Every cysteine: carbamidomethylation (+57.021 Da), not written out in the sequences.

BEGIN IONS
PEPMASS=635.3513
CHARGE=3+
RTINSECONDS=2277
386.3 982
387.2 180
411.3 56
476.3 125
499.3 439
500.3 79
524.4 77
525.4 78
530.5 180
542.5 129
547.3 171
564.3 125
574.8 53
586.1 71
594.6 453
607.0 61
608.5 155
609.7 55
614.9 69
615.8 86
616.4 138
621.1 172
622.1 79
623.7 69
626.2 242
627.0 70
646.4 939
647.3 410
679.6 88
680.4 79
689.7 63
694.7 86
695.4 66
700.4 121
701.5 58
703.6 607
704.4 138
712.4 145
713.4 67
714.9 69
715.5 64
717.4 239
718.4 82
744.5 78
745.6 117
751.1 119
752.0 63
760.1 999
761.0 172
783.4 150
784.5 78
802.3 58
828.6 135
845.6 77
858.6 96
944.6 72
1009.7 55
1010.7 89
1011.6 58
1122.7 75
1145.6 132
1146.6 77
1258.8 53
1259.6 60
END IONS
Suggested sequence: TFNLAGLQVSNIFIPNR - very high
PTMs: none; From protein: cysteine-S-conjugate beta-lyase (B2M23_08260, A0AAC9W309); Location: 237-253; Taxon: Eubacterium limosum; Stretches of unproven order: T1-F2, N3-L4, G6-L7, S10-N11, P15-R17
Fragment ions: y3 (386.3); y4 (499.3); y5 (646.4); y9 2+ (530.5); y10 2+ (594.6); y12 2+ (679.6); y13 2+ (714.9); y15 2+ (828.6); b4 (476.3); b5 (547.3); b7 (717.4); b8 (845.6); b9 (944.6); b11 (1145.6); b12 (1258.8); b13 2+ (703.6); b14 2+ (760.1); b7-NH3 (700.4); b11-H2O 2+ (564.3); b12-H2O 2+ (621.1); b14-H2O 2+ (751.1); y3 iso1 (387.2); y4 iso1 (500.3); y5 iso1 (647.3); b7-NH3 iso1 (701.5); b7 iso1 (718.4); b11 iso1 (1146.6)

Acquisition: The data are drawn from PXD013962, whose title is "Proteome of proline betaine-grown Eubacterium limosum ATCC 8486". This one is from Eubacterium limosum. The sample: strain: ATCC 8486; material: cells; medium: defined medium with 50 mM proline betaine; treatment: growth substrate proline betaine. Proteins were subjected to digestion with trypsin. Instrument for these spectra: Orbitrap Fusion. MS2 resolution: low (0.5 m/z tolerance).